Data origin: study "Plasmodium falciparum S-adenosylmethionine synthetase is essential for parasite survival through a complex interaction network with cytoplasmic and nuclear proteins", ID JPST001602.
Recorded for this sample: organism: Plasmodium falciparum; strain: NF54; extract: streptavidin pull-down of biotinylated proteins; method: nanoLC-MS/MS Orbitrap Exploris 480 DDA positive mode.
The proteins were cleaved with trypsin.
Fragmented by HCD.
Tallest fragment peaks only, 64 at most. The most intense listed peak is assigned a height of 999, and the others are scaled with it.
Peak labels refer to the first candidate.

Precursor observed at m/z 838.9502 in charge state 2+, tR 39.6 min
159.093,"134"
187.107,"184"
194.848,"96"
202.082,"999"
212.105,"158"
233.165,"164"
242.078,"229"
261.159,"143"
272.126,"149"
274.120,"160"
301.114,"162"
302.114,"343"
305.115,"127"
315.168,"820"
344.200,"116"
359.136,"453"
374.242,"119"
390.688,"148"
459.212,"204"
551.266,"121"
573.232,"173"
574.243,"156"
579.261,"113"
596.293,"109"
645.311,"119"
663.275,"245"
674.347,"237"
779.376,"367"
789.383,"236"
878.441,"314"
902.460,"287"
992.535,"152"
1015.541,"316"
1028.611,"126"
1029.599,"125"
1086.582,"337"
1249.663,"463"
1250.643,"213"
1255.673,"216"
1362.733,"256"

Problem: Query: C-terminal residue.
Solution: That is lysine (K).

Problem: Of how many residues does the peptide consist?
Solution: The peptide has 15 residues.

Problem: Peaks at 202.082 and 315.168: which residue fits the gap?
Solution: A residue mass of 113.084, that of leucine or isoleucine (L/I), matches the observed gap of 113.086.

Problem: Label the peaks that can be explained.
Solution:
b2: 202.082
b3: 315.168
y11: 1249.663
y10: 1086.582
y9: 1015.541
y8: 902.460
y12: 1362.733
y6: 674.347
y7: 789.383
GNE internal: 301.114
y2: 261.159
y3: 374.242

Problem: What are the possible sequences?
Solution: SNIIYALIDGNEINK
Assignment confidence: 99%
Runners-up: none

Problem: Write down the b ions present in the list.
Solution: b2 and b3.

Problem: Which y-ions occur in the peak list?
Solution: y2, y3, y6, y7, y8, y9, y10, y11 and y12.

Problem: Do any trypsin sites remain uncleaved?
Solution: None present.

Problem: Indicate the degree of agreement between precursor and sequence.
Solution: The theoretical m/z is 838.9463, which gives an error of +4.6 ppm.